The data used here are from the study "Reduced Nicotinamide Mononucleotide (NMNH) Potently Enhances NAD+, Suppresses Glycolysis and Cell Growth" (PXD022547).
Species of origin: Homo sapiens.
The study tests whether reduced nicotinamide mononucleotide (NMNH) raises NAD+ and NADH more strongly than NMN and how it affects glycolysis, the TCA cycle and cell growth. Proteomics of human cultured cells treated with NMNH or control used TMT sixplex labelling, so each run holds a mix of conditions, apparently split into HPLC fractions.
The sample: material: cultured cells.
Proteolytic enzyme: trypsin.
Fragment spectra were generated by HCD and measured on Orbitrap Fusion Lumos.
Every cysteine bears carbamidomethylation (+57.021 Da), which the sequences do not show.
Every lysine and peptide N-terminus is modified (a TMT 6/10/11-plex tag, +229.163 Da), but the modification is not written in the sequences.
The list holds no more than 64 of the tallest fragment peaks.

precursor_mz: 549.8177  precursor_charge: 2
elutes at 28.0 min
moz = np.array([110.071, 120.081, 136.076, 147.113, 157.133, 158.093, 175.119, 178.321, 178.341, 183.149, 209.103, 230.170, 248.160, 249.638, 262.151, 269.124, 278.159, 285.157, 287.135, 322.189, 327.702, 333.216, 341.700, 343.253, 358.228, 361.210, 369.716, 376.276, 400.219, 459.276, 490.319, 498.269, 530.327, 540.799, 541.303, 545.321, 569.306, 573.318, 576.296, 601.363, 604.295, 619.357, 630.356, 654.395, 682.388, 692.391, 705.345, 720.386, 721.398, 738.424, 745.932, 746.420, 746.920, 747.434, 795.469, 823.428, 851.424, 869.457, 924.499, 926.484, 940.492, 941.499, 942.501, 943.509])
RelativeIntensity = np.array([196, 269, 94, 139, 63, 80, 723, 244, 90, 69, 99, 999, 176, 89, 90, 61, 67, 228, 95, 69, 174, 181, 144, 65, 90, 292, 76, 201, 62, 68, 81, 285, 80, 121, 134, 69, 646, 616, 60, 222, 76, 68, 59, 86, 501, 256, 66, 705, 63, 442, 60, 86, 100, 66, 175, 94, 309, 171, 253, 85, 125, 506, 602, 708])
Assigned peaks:
- 175.119: y1 +R
- 530.327: y4 +IIE
- 601.363: y5 +A
- 738.424: y6 +H
- 369.716: y6++
- 361.210: b1 +M
- 498.269: b2 +H
- 569.306: b3 +A
- 682.388: b4 +I
- 341.700: b4++
- 795.469: b5 +I
- 158.093: y1-NH3
- 287.135: y2-NH3
- 400.219: y3-NH3
- 721.398: y6-NH3
- 333.216: a1
- 654.395: a4
- 541.303: precursor-NH3++
- 322.189: HAI internal
- 110.071: immonium H
- 230.170: tag ion
Peptide: MHAIIER
Match confidence: almost certain
Other candidates: -
PTMs: only the fixed ones | Molecular formula: C45[13C]4H84N13[15N]O12S | Theoretical neutral mass: 1097.6218 Da | Mass error: -0.9 ppm | Intensity explained: 42% | Bonds covered: 6 of 6 | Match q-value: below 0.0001 | Protein's organism: Homo sapiens